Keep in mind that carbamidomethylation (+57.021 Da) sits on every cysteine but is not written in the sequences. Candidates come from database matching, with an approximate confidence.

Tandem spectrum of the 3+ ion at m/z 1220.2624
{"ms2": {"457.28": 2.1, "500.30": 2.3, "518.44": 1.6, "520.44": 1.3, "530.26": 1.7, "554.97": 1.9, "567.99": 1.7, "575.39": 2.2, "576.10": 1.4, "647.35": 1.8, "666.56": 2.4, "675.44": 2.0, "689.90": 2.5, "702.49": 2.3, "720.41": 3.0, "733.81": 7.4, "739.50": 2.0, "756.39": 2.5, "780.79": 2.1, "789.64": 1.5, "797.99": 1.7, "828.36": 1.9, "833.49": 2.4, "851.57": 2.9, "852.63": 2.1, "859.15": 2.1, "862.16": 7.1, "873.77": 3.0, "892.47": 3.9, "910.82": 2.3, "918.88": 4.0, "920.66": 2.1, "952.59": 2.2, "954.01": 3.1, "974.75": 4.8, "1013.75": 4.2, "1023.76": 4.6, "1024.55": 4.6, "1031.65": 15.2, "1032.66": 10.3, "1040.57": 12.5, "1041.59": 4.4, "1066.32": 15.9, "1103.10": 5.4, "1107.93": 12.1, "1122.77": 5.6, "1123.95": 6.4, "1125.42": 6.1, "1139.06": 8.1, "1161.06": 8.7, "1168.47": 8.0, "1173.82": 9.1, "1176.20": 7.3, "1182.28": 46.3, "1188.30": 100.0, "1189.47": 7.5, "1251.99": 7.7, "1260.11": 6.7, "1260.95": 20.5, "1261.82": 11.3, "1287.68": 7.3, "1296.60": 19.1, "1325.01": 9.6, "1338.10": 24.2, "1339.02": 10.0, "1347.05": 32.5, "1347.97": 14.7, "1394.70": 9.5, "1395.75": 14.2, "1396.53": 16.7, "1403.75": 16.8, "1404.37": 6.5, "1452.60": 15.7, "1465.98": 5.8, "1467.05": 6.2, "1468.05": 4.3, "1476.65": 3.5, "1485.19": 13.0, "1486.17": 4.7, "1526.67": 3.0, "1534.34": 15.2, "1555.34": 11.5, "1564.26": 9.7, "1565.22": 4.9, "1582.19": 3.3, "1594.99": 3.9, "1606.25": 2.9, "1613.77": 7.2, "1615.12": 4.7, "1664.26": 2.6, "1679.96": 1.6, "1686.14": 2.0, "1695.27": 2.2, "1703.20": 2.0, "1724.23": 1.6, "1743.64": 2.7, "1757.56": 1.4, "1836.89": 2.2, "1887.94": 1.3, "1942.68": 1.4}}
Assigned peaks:
1031.65	y9
1168.47	y10 +H
689.90	y12(2+) +PL
1594.99	y14 +ES
862.16	y15(2+) +K
1260.11	y22(2+)
1452.60	y26(2+)
756.39	b7
1161.06	y21-H3PO4(2+)
1260.95	y23-H3PO4(2+)
1296.60	y24-H3PO4(2+)
1347.05	y25-H3PO4(2+)
1485.19	y27-H3PO4(2+)
1564.26	y29-H3PO4(2+)
1395.75	y25(2+) or b14-H2O
1032.66	y9+i
Interpretation: GEFTGTYITAVTATS[+79.9663]NEIKESPLHGTQNTINKR (moderate) or GEFTGTYITAVTAT[+79.9663]SNEIKESPLHGTQNTINKR (very low)
The site of the modification is ambiguous.
Protein: Avidin (AVD, P02701); Neutral mass: 3657.765 Da

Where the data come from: The sample comes from Homo sapiens. The sample: strain: MDA-MB-231; material: cells; extract: avidin pulldown of biotinylated proteins. Proteins were digested with trypsin. Data were collected on LTQ Orbitrap Velos. MS2 resolution: low (0.5 m/z tolerance).